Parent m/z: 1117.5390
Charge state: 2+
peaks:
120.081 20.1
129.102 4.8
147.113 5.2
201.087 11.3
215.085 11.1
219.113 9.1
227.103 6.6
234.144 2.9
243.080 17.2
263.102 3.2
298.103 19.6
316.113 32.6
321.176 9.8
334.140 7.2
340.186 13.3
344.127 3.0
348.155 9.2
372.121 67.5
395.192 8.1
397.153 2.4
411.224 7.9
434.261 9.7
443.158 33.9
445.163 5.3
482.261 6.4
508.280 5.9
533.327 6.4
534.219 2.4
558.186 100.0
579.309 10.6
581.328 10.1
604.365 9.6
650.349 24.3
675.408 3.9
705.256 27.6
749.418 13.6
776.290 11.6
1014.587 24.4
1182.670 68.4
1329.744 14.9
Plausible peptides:
1. C(+39.99)VEADFAEFPAPELAAVLSSK - 75%
Neutral mass: 2233.063 Da
Annotation: 120.08 = Imm-F | 129.10 = y1-H2O+ | 147.11 = y1+ | 201.09 = EA internal | 215.09 = a2+ | 219.11 = FA internal | 227.10 = PE internal | 234.14 = y2+ | 243.08 = b2+ | 263.10 = DF internal | 298.10 = EAD-H2O internal | 316.11 = EAD internal | 321.18 = y3+ | 334.14 = ADF internal | 340.19 = PEL internal | 344.13 = a3+ | 348.16 = FAE internal | 372.12 = b3+ | 395.19 = PAPE internal | 411.22 = APEL internal | 434.26 = y4+ | 443.16 = b4+ | 482.26 = PELAA internal | 533.33 = y5+ | 558.19 = b5+ | 579.31 = PAPELA internal | 581.33 = PELAAV internal | 604.37 = y6+ | 675.41 = y7+ | 705.26 = b6+ | 776.29 = b7+ | 1014.59 = y10+ | 1182.67 = y12+ | 1329.74 = y13+

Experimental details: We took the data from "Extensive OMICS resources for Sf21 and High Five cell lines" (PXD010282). Organisms in this study: Spodoptera frugiperda and Trichoplusia ni. Experimental condition: strain: Sf21; material: cells; extract: tryptic peptides, high pH reversed-phase prefractionated; method: MaxQuant Andromeda peak list, HCD FTMS. Protease for the digest: trypsin. The software merged each recognised isotope cluster into one peak at charge 1.